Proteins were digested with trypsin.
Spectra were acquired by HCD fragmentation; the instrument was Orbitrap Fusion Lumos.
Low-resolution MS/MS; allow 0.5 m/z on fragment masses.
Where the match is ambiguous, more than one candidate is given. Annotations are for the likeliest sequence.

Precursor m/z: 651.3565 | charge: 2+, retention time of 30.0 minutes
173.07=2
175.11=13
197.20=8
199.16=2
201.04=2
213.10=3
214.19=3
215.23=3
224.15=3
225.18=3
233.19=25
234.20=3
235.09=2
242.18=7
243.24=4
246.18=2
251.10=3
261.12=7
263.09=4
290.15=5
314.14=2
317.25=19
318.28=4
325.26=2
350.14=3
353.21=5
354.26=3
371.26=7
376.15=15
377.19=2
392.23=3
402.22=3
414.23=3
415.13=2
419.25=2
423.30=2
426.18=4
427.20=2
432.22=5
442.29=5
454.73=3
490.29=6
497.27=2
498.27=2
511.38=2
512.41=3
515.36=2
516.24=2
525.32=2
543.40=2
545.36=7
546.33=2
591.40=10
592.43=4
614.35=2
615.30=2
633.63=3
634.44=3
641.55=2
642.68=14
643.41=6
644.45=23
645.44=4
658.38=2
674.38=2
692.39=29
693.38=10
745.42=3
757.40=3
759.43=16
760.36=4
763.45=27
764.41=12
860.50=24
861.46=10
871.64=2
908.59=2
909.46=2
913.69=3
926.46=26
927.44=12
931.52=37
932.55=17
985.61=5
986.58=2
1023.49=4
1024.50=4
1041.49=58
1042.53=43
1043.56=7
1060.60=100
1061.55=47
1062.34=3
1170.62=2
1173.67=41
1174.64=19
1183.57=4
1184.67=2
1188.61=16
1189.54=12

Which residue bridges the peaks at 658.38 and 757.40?
The spacing of 99.02 matches valine (V), whose residue mass is 99.07.

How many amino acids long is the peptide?
Peptide length = 12 residues.

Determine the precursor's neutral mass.
First m/z − 1.00728, then × 2: 1300.698 Da.

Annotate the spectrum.
175.11 y1 | 246.18 y2 | 317.25 y3 | 432.22 y4 | 545.36 y5 | 644.45 y6 | 759.43 y7 | 860.50 y8 | 931.52 y9 | 1060.60 y10 | 1173.67 y11 | 242.18 b2 | 371.26 b3 | 442.29 b4 | 543.40 b5 | 658.38 b6 | 757.40 b7 | 985.61 b9 | 224.15 b2-H2O | 353.21 b3-H2O | 525.32 b5-H2O | 642.68 p-H2O²⁺ | 546.33 y5+i | 645.44 y6+i | 760.36 y7+i | 861.46 y8+i | 932.55 y9+i | 986.58 b9+i | 1061.55 y10+i | 1174.64 y11+i

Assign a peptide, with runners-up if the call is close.
KIEATDVLDAAR
Est. probability: 99%
Also possible: -

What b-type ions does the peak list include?
b2, b3, b4, b5, b6, b7 and b9.

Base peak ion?
The peak at m/z 1060.60 is y10: the last 10 residues (EATDVLDAAR), charge 1+.

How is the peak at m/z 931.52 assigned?
The signal at m/z 931.52 is annotated y9: the last 9 residues (ATDVLDAAR), charge 1+.

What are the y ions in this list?
y1, y2, y3, y4, y5, y6, y7, y8, y9, y10 and y11.